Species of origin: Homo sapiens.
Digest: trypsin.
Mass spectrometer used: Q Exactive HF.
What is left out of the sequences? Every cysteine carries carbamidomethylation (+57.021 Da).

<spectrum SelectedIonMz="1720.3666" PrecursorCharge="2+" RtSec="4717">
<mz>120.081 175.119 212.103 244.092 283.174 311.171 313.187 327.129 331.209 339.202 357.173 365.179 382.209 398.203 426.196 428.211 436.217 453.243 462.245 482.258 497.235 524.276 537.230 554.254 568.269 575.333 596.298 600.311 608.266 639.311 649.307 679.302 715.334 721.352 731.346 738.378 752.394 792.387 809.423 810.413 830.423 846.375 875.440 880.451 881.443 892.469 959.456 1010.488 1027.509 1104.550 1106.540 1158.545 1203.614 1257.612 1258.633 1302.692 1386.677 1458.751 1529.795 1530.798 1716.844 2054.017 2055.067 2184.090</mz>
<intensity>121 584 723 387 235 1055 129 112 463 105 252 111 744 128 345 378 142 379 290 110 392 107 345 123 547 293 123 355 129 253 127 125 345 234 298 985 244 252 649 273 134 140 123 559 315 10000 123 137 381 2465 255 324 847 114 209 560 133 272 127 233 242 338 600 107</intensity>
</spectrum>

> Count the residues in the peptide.
33 residues in total.

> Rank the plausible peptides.
ALQDPNVAAFMVEPIQGEAGVVVPDPGYLMGVR, confident, 99%

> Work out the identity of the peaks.
120.081 F immonium, 175.119 y(1), 212.103 internal-PN, 244.092 internal-QD, 311.171 internal-PNV, 313.187 b(3), 327.129 internal-DPN, 331.209 y(3), 339.202 internal-PIQ, 357.173 internal-LQD, 382.209 internal-PNVA, 426.196 internal-DPNV, 428.211 b(4), 453.243 internal-PNVAA, 462.245 y(4), 575.333 y(5), 600.311 internal-PNVAAF, 639.311 b(6), 721.352 b(7)-NH3, 738.378 b(7), 792.387 b(8)-NH3, 809.423 b(8), 875.440 y(8)-NH3, 880.451 b(9), 892.469 y(8), 1010.488 b(10)-NH3, 1027.509 b(10), 1104.550 y(10), 1158.545 b(11), 1203.614 y(11), 1257.612 b(12), 1302.692 y(12), 1386.677 b(13), 1458.751 y(14), 1529.795 y(15), 1530.798 y(15) 13C

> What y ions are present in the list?
y1, y3, y4, y5, y8, y10, y11, y12, y14 and y15.

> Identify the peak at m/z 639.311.
mz=639.311; ion=b(6); description=the first 6 residues (ALQDPN), charge 1+